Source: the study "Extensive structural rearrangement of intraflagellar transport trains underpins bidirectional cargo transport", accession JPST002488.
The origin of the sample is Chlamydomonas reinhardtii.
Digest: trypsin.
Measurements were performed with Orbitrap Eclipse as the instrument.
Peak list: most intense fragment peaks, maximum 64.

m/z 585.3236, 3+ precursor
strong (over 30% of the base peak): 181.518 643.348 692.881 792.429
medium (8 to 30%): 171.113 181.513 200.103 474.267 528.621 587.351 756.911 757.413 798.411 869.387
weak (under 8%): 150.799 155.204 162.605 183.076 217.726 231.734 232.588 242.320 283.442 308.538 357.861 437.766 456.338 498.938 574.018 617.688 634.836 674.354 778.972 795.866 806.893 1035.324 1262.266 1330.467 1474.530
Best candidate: AVAQVDREVAQLEAVR (prob. 90%)
Monoisotopic mass: 1752.9482 Da; Precursor mass error: +0.4 ppm; Intensity explained: 50%; Bonds covered: 6 of 15; Protein: Tektin (CHLREDRAFT_24358, A8J8F6); Residues: 173-188; Organism: Chlamydomonas reinhardtii; Neutral mass: 1752.949 Da; Order not fixed by the main ion series: A1-V2, D6-Q11, E13-R16
Identified fragments:
| m/z | ion |
|---|---|
| 474.267 | y(4) |
| 587.351 | y(5) |
| 643.348 | y(11)++ |
| 692.881 | y(12)++ |
| 756.911 | y(13)++ |
| 792.429 | y(14)++ |
| 528.621 | y(14)+++ |
| 171.113 | b(2) |
| 634.836 | y(11)-NH3++ |
| 200.103 | internal-AQ |
| 757.413 | y(13)++ iso1 |